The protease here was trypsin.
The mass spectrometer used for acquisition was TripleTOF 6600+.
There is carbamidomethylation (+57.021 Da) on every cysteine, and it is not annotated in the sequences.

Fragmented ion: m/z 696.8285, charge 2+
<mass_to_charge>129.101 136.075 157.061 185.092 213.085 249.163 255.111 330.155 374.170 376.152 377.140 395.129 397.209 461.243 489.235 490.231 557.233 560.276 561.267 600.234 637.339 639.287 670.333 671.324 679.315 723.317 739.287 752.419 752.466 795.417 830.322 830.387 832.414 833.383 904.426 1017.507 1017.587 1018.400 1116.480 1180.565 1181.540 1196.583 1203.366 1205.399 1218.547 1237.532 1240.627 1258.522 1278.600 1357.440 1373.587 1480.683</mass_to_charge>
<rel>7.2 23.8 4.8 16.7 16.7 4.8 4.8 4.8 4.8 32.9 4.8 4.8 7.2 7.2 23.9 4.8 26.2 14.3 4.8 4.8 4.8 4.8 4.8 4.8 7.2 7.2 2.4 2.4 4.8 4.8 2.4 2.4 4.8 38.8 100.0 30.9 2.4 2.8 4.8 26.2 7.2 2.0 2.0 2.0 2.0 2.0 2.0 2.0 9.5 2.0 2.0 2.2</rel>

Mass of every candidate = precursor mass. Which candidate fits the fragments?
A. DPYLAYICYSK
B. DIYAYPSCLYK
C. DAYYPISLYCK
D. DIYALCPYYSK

A - DPYLAYICYSK. Matched b and y ions by option: 11 for A, 1 for B, 1 for C and 3 for D.

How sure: near certain, 99%
Assignments: y3 (397.209); y4 (557.233); y5 (670.333); y6 (833.383); y7 (904.426); y8 (1017.507); y9 (1180.565); b2 (213.085); b3 (376.152); b4 (489.235); b5 (560.276); y1-H2O (129.101); a2 (185.092); a4 (461.243); imm(Y) (136.075)